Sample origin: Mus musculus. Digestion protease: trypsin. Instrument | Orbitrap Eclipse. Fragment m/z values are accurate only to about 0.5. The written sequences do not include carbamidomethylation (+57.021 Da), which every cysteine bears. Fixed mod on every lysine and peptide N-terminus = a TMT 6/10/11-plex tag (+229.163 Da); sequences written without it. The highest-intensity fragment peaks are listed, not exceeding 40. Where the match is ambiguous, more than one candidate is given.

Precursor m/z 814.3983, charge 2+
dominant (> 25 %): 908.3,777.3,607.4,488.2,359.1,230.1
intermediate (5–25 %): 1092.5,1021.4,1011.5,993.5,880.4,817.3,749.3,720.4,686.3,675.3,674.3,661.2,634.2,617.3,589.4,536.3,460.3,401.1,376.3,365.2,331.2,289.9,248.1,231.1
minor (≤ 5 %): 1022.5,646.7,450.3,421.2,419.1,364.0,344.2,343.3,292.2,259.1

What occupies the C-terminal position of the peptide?
Lysine, symbol K.

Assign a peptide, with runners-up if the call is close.
EEECMLACK
Confidence: confident, 99%

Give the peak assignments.
331.2,a1
359.1,b1
376.3,y1
460.3,a2
488.2,b2
536.3,y2
589.4,a3 or y3-H2O
607.4,y3
617.3,b3
720.4,y4
749.3,a4
777.3,b4
880.4,a5
908.3,b5
993.5,y6-H2O or a6
1011.5,y6
1021.4,b6
1022.5,b6 iso1
1092.5,b7